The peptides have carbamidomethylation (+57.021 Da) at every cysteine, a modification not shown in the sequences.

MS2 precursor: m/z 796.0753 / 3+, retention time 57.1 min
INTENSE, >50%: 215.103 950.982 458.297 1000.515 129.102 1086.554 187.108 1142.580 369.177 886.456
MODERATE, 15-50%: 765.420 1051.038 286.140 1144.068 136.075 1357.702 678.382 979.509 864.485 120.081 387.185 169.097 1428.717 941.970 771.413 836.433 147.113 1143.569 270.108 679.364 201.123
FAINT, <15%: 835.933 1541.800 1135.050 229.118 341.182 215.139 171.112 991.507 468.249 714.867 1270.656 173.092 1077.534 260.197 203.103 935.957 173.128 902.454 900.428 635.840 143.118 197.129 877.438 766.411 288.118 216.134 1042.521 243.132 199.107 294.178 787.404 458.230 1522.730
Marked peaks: 147.113 = y1 +K | 260.197 = y2 +L | 458.297 = y4 +PT | 678.382 = y6 +GY | 765.420 = y7 +S | 864.485 = y8 +V | 979.509 = y9 +D | 1142.580 = y10 +Y | 1270.656 = y11 +K | 635.840 = y11++ | 1357.702 = y12 +S | 714.867 = y13++ +A | 771.413 = y14++ +L | 835.933 = y15++ +E | 886.456 = y16++ +T | 950.982 = y17++ +E | 1000.515 = y18++ +V | 1051.038 = y19++ +T | 1086.554 = y20++ +A | 1144.068 = y21++ +D | 215.103 = b2 +VD | 286.140 = b3 +A | 387.185 = b4 +T | 1522.730 = b14 | 129.102 = y1-H2O | 941.970 = y17-H2O++ | 991.507 = y18-H2O++ | 1042.521 = y19-NH3++ | 369.177 = b4-H2O | 468.249 = b5-H2O | 187.108 = a2 | 171.112 = PT-CO internal | 173.092 = AT internal | 173.128 = TV-CO internal | 197.129 = TL-H2O internal | 199.107 = PT internal | 201.123 = TV internal | 215.139 = TL internal | 216.134 = SK internal | 229.118 = VE internal | 243.132 = EL internal | 270.108 = DAT-H2O internal | 288.118 = DAT internal | 136.075 = Imm-Y | 836.433 = y15++ 13C
Proposed sequence: VDATVETELASKYDVSGYPTLK (confidence 0.99)
Molecular formula: C106H168N24O38
Precursor mass error: +3.7 ppm
Share of listed intensity explained: 86%
Bonds covered: 19 of 21
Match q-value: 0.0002
Observed mass: 2385.204 Da

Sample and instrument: Digestion: trypsin. Method used for fragmentation: HCD.